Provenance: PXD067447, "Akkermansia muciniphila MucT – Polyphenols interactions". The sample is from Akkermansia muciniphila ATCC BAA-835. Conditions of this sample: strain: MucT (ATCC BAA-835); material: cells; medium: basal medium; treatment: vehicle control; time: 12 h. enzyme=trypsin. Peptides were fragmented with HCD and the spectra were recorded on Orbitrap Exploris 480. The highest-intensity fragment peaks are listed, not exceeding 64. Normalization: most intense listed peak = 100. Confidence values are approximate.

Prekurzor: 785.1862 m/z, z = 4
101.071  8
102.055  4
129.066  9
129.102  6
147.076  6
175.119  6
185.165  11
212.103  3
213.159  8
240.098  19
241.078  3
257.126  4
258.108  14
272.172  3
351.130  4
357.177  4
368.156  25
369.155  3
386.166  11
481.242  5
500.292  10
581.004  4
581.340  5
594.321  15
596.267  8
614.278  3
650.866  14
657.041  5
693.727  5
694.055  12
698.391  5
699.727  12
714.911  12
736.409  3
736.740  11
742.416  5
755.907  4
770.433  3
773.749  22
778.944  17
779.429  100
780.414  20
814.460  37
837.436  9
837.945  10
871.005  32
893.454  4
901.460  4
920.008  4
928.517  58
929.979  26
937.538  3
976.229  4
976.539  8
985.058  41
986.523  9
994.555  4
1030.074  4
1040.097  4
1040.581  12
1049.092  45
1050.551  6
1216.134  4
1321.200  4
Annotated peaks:
101.071: immonium Q
102.055: immonium E
175.119: y1+
185.165: a2+
213.159: b2+
698.391: y12++
755.907: y13++
814.460: b15++
837.436: y14++
837.945: y14++ isotope
901.460: y15++
929.979: y16++
986.523: y17++
1050.551: y18++
1216.134: y21++
1321.200: y23++
Top hit: IVVGKPIPFSQLGQYDSDEAIVSHLRLR - 0.90
PTMs: none
Elemental formula: C142H229N39O41
Theoretical neutral mass: 3136.7033 Da
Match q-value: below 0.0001
Neutral mass: 3136.716 Da
Residues whose order the peaks leave open: I1-V2, V3-K5, P6-I7, P8-S10, S17-L27